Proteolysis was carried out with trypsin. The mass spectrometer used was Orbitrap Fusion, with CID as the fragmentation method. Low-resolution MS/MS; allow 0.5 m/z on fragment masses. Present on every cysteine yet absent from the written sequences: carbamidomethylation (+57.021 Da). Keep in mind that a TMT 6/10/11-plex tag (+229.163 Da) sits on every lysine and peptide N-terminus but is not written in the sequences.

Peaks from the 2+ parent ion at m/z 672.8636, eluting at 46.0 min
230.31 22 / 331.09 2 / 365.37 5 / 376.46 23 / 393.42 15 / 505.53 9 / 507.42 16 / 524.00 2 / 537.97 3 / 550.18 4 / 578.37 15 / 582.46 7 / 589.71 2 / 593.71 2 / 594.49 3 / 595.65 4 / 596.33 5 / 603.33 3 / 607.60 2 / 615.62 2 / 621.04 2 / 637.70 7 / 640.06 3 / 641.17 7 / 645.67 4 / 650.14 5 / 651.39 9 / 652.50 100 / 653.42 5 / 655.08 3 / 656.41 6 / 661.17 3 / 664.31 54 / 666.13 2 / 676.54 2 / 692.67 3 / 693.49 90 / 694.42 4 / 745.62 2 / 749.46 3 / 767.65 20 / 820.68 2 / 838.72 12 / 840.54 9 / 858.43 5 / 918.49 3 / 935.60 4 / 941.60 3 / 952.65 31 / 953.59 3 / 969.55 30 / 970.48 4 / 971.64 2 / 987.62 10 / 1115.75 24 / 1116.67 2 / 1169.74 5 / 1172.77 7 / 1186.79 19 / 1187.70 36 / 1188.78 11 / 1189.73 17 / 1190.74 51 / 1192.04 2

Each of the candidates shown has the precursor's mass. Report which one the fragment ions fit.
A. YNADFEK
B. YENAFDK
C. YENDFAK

A
Matched b and y ion counts: 12 for A, 4 for B and 5 for C.

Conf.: 0.99
Ions assigned: 365.37 [a1]; 376.46 [y1]; 393.42 [b1]; 505.53 [y2]; 507.42 [b2]; 578.37 [b3]; 652.50 [y3]; 653.42 [y3 M+1]; 664.31 [prec-H2O++]; 676.54 [b4-NH3]; 693.49 [b4]; 694.42 [b4 M+1]; 749.46 [y4-H2O]; 767.65 [y4]; 820.68 [y5-H2O]; 838.72 [y5]; 840.54 [b5]; 935.60 [y6-NH3]; 941.60 [a6]; 952.65 [y6]; 953.59 [y6 M+1]; 969.55 [b6]; 970.48 [b6 M+1]